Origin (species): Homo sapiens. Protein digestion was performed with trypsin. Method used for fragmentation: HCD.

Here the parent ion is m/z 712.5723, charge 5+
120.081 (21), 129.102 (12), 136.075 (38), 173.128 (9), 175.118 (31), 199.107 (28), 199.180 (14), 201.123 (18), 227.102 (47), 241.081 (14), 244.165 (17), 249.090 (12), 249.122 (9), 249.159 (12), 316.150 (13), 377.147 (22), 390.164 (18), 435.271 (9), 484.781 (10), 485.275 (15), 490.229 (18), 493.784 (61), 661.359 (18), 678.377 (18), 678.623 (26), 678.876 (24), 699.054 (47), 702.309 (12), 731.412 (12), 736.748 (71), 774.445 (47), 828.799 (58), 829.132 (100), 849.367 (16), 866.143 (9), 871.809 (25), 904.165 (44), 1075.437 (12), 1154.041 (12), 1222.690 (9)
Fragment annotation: immonium F at 120.08; immonium Y at 136.08; y1+ at 175.12; internal-EP-CO at 199.11; internal-EP at 227.10; b2+ at 249.09; b3+ at 377.15; internal-PEY at 390.16; y7-NH3++ at 485.28; b4+ at 490.23; y7++ at 493.78; y15+++ at 661.36; y16+++ at 699.05; b6-H2O+ at 702.31; y17+++ at 736.75; y18+++ at 774.45; y19+++ at 828.80; y19+++ isotope at 829.13; b7+ at 849.37; y20+++ at 871.81; y21+++ at 904.17
Top candidate: TM(+15.99)QITEEPEYLILTLLRFSYDQKYHVRR
Probability correct: 0.90
Modified residues: oxidation on M2
Chemical formula: C161H252N42O47S
Precursor mass error: -2.5 ppm
Measured neutral mass: 3557.825 Da
Order not fixed by the main ion series: T1-M2, T5-E7, T14-D21, Q22-R27